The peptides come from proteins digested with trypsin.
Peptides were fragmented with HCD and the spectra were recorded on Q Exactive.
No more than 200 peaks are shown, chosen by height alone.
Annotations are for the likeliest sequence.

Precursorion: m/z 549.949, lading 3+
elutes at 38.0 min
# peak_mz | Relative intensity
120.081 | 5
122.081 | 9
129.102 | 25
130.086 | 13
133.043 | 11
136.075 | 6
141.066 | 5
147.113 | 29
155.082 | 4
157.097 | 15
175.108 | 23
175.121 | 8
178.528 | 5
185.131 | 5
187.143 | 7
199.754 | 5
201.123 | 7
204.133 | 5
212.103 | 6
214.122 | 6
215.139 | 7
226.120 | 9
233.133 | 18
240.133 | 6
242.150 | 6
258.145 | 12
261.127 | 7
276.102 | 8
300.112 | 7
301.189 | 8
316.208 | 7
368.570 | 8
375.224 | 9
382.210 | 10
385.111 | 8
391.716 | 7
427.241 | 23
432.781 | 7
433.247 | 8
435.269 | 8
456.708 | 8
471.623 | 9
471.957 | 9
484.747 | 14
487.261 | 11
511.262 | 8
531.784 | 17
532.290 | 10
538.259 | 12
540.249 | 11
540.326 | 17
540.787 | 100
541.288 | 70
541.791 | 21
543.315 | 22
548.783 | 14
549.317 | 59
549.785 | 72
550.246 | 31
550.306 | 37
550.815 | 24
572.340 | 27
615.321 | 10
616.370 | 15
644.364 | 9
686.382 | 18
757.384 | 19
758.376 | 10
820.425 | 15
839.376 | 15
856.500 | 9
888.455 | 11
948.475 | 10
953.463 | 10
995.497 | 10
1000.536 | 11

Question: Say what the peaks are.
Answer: 129.102 -> y1-H2O, 130.086 -> y1-NH3, 133.043 -> immonium C(cam), 147.113 -> y1, 214.122 -> b4 2+, 242.150 -> int AAV, 258.145 -> y2-H2O, 276.102 -> int AGM[Oxidation], 375.224 -> y3, 382.210 -> y7 2+, 427.241 -> b4, 540.326 -> b5, 616.370 -> y6, 757.384 -> b7, 820.425 -> y8, 948.475 -> y10

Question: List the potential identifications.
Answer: RAAQLC[Carbamidomethyl]GAGM[Oxidation]AAVVEK
Conf.: 0.99